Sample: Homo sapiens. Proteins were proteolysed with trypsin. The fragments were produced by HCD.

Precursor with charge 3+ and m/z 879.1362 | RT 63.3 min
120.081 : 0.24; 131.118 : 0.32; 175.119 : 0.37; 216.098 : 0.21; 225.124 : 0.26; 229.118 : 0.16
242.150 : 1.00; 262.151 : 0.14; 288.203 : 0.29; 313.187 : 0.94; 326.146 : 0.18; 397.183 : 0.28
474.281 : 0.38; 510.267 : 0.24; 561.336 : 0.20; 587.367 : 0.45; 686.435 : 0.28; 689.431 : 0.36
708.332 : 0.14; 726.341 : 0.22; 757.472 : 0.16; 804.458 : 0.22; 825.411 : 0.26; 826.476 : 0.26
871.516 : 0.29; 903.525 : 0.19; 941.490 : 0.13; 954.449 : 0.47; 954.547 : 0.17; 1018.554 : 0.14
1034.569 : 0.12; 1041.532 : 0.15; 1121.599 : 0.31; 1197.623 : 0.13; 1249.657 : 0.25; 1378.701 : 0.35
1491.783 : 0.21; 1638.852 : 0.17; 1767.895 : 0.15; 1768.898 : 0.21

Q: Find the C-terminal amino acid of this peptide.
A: Arginine (R).

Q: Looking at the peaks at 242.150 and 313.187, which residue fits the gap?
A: That is a gap of 71.037, so it matches alanine (A) (residue mass 71.037).

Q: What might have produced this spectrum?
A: LQALQSQVEFLEQSMVDKSLVSR
Reliability: 99%

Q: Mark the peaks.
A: imm. F = 120.081, y1 = 175.119, int(QS) = 216.098, b2-NH3 = 225.124, int(VE) = 229.118, b2 = 242.150, y2 = 262.151, b3 = 313.187, y5 = 561.336, y6 = 689.431, y7 = 804.458, y8 = 903.525, y9 = 1034.569, y18 2+ = 1041.532, y10 = 1121.599, y21 2+ = 1197.623, y11 = 1249.657, y12 = 1378.701, y13 = 1491.783, y14 = 1638.852, y15 = 1767.895, y15 13C = 1768.898

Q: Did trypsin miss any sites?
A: Yes: after K18 (1 in all).

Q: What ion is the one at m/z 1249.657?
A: The identity of the m/z 1249.657 peak is y11: the last 11 residues (QSMVDKSLVSR), charge 1+.

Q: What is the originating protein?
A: Unconventional myosin-XVIIIa (MYO18A, Q92614), residues 1797 to 1819.